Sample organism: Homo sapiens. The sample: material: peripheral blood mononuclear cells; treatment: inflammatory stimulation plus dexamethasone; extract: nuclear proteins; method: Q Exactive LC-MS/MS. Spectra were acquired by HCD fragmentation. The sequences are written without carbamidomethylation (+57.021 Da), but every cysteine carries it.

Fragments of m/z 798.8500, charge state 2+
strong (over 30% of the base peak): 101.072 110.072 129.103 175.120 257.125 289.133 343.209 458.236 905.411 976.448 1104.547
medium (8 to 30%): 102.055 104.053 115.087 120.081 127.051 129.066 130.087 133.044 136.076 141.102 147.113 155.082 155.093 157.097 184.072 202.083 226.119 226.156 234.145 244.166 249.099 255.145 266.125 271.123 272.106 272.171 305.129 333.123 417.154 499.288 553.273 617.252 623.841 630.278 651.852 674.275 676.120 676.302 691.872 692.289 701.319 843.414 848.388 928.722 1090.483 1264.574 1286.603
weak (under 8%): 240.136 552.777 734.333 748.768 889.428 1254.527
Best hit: GSGMCKAGFAGDDAPR
Probability correct: 99%
Mods: only the fixed ones | Chemical formula: C64H101N21O23S2 | Calculated mass: 1595.6821 Da | Precursor error: +2.1 ppm
Fragment assignments: [(101.072, "internal AG-CO"), (104.053, "Imm-M"), (120.081, "Imm-F"), (127.051, "b2-H2O+"), (129.066, "internal AG"), (133.044, "Imm-C(cam)"), (175.120, "y1+"), (184.072, "b3-H2O+"), (202.083, "b3+"), (255.145, "y2-NH3+"), (272.171, "y2+"), (289.133, "internal CK"), (305.129, "a4+"), (333.123, "b4+"), (343.209, "y3+"), (458.236, "y4+"), (552.777, "y11++"), (630.278, "y6+"), (674.275, "b7-H2O+"), (692.289, "b7+"), (701.319, "y7+"), (848.388, "y8+"), (905.411, "y9+"), (976.448, "y10+"), (1104.547, "y11+"), (1264.574, "y12+")]